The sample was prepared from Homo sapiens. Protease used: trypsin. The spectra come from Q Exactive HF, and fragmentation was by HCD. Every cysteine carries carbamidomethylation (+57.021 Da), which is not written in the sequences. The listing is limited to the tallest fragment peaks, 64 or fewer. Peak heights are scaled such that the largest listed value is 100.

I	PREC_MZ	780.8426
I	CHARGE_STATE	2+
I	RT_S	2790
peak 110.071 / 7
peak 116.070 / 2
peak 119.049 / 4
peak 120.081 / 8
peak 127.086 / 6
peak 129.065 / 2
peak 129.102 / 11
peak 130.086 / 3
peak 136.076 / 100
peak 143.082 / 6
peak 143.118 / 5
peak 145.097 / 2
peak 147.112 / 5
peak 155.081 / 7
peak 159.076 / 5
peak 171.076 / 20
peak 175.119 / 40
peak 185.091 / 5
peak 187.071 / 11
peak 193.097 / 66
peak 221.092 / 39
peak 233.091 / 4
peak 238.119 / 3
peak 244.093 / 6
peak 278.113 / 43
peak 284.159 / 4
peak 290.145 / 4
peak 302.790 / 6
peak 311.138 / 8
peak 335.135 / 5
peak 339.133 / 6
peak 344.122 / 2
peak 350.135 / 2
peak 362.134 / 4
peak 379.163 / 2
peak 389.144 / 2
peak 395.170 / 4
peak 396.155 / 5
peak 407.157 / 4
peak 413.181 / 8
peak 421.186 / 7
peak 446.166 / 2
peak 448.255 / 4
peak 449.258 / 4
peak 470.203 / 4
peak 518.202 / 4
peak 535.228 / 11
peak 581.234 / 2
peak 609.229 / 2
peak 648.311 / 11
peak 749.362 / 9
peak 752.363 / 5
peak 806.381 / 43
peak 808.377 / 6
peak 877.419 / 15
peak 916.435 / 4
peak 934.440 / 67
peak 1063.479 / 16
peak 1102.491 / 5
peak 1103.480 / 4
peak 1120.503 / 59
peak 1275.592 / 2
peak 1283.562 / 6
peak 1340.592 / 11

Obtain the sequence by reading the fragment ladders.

Taking the precursor at m/z 780.8426 with its charge of 2+, we get a neutral mass of 1559.671 Da.

y-ion ladder, read starting at the C-terminus, from H2O plus a proton (19.018):
y1 175.119: +156.101 = R
y2 290.145: +115.026 = D
y3 421.186: +131.041 = M
y4 535.228: +114.042 = N
y5 648.311: +113.083 = L/I
y6 749.362: +101.051 = T
y7 806.381: +57.019 = G
y8 877.419: +71.038 = A
y9 934.440: +57.021 = G
y10 1063.479: +129.039 = a mass that would fit E
y11 1120.503: +57.024 = G
y12 1283.562: +163.059 = Y
y13 1340.592: +57.030 = G
Mass difference, last y ion to MH+: 220.09 = tentatively G + Y, order unknown

For the b series, read from the N-terminus and start from a proton (1.007):
b2 221.092: +220.085 = tentatively G + Y, order unknown
b3 278.113: +57.021 = G

Result: [220.085 Da]GYG[129.039 Da]GAGTLNMDR, incomplete where a mass is shown. Mass does not tell L from I, so L stands for either.

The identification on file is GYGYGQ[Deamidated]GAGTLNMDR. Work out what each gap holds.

GY accounts for the 220.085 gap (calc. 220.085).
Q[Deamidated] accounts for the 129.039 gap (calc. 129.043).
Calculated mass 1559.667 Da; observed 1559.671 Da.

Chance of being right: 99%
Ion assignments:
int. GA: 129.065
imm. Y: 136.076
int. GT: 159.076
y1: 175.119
int. GQ[Deamidated]: 187.071
a2: 193.097
b2: 221.092
int. GQ[Deamidated]G: 244.093
b3: 278.113
y2: 290.145
int. YGQ[Deamidated]: 350.135
int. GYGQ[Deamidated]: 407.157
y3: 421.186
y4-NH3: 518.202
y4: 535.228
b6-H2O: 609.229
y5: 648.311
y6: 749.362
y7: 806.381
y8: 877.419
y9-H2O: 916.435
y9: 934.440
y10: 1063.479
y11-H2O: 1102.491
y11-NH3: 1103.480
y11: 1120.503
y12: 1283.562
y13: 1340.592